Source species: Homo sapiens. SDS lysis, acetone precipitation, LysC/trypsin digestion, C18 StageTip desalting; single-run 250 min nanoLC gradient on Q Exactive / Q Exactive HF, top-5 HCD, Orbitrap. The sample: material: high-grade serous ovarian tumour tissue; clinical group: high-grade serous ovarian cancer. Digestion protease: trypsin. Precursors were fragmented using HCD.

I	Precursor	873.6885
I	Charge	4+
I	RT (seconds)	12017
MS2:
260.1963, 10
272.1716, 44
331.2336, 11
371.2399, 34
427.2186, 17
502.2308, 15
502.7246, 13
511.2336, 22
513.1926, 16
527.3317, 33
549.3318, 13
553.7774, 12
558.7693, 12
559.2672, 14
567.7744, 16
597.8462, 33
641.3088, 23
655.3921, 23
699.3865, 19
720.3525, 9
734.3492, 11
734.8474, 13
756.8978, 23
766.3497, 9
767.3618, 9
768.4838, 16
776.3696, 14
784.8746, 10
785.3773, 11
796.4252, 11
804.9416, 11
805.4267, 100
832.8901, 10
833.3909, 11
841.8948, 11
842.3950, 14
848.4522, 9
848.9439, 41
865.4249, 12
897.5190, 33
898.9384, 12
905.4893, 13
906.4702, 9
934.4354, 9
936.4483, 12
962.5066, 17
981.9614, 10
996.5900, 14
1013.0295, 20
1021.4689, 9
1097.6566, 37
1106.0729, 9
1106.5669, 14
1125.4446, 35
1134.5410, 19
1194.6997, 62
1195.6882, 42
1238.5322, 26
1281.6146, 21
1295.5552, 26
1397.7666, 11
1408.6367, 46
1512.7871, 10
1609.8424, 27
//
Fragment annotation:
ion	m/z
y2	260.1963
y3	331.2336
b10-H2O^2	502.2308
b10-NH3^2	502.7246
b10^2	511.2336
internal PN(+0.98)GGGE	513.1926
y10^2	549.3318
b11-H2O^2	558.7693
b11-NH3^2	559.2672
b11^2	567.7744
b12^2	641.3088
y14^2	699.3865
b13^2	734.3492
b13^2 iso1	734.8474
y15^2	756.8978
b14^2	784.8746
b14^2 iso1	785.3773
y16-H2O^2	796.4252
y16^2	805.4267
b15-H2O^2	832.8901
b15-NH3^2	833.3909
b15^2	841.8948
b15^2 iso1	842.3950
y17^2	848.9439
y18^2	905.4893
b9	934.4354
y19^2	962.5066
b18-NH3^2	981.9614
y20^2	1013.0295
b10	1021.4689
y10	1097.6566
y21^2	1106.0729
y21^2 iso1	1106.5669
b11	1134.5410
b12	1281.6146
y14	1397.7666
y15	1512.7871
y16	1609.8424
Interpretation: FNGGGHINHSIFWTNLSPN(+0.98)GGGEPKGELLEAIK
Certainty: fairly high, 90%
PTMs: deamidation on N19
Formula: C157H235N43O48
Monoisotopic mass: 3490.7270 Da
Error: -0.6 ppm
Matched intensity: 53%
Residues whose order the peaks leave open: F1-H9, G20-E23, P24-E30, I32-K33